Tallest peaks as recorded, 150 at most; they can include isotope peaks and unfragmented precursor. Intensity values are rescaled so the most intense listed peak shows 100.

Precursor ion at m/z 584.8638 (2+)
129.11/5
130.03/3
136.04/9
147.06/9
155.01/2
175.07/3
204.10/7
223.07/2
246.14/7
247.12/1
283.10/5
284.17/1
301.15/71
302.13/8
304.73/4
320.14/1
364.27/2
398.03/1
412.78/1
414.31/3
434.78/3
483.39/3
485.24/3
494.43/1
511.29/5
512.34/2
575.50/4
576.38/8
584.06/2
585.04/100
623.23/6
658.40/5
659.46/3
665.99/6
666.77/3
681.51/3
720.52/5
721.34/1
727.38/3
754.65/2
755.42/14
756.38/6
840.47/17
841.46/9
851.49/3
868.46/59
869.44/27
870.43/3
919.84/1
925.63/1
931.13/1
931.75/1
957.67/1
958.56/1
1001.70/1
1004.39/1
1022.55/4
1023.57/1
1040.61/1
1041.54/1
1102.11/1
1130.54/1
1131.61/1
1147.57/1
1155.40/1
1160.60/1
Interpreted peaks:
  129.11 y1-H2O
  147.06 y1
  204.10 y2
  283.10 y3-H2O
  301.15 y3
  414.31 y4
  511.29 b4
  512.34 b4+i
  658.40 y6
  659.46 y6+i
  727.38 a6
  755.42 b6
  756.38 b6+i
  840.47 a7
  851.49 b7-NH3
  868.46 b7
  869.44 b7+i
  1022.55 b9
ID: QRIIPFLPGK
Certainty: high, 98%
PTMs: none
Elemental formula: C56H93N15O12
Calculated mass: 1167.7128 Da
Error: +0.2 ppm
Share of listed intensity explained: 53%
Cleavages seen: 5 of 9
Order not shown by the fragments: Q1-I4, P5-F6

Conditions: The sample analysed here came from Homo sapiens. Digestion was done with trypsin. Fragmentation by HCD; spectra measured on Orbitrap Fusion. MS2 resolution: low (0.5 m/z tolerance).